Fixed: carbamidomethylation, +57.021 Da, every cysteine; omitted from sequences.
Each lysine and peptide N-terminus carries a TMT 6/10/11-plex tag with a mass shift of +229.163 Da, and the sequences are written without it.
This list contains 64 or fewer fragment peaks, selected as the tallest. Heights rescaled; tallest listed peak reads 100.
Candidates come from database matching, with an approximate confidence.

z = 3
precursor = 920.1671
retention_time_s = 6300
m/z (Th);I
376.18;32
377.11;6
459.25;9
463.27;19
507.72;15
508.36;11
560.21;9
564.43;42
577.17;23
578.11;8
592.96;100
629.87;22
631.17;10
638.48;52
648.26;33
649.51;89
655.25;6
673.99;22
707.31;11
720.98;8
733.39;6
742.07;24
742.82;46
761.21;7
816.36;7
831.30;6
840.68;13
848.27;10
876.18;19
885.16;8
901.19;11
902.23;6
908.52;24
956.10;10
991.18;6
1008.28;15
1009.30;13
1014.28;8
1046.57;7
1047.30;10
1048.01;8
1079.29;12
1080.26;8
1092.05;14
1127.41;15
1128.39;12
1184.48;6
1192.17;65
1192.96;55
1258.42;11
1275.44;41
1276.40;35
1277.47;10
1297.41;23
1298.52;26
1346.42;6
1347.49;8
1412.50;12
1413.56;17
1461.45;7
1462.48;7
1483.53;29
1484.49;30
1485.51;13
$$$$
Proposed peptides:
1. SAAPVMDLLGLDAPVACSIANSK, probability 99%
Chemical formula: C114[13C]8H206N28[15N]2O37S2
Error: -0.6 ppm
Species: Mus musculus
Measured neutral mass: 2757.479 Da
Order not shown by the fragments: S1-A3, P4-V5, M6-D7, P14-V15
Ion assignments: y1 = 376.18, y2 = 463.27, y3 = 577.17, y4 = 648.26, y5 = 761.21, y6 = 848.27, y7 = 1008.28, y8 = 1079.29, y10 = 1275.44, y10++ = 638.48, y11 = 1346.42, y11++ = 673.99, y12 = 1461.45, y14++ = 816.36, b3 = 459.25, b5 = 655.25, b7 = 901.19, b8 = 1014.28, b8++ = 507.72, b9 = 1127.41, b9++ = 564.43, b10 = 1184.48, b11 = 1297.41, b11++ = 649.51, b12 = 1412.50, b12++ = 707.31, b13 = 1483.53, b13++ = 742.82, b15++ = 840.68, b16++ = 876.18, b17++ = 956.10, b20++ = 1092.05, b22++ = 1192.17, y3-NH3 = 560.21, y4-NH3 = 631.17, y10-NH3 = 1258.42, b13-H2O++ = 733.39, y1 13C = 377.11, y3 13C = 578.11, b7 13C = 902.23, y8 13C = 1080.26, b9 13C = 1128.39, y10 13C = 1276.40, y12 13C = 1462.48, b13 13C = 1484.49

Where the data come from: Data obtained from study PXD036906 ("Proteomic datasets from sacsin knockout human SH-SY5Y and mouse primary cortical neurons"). The biological source of the sample is Mus musculus. Cleaved with trypsin. The fragments were produced by CID. Fragment masses are of low resolution, good to about 0.5 m/z.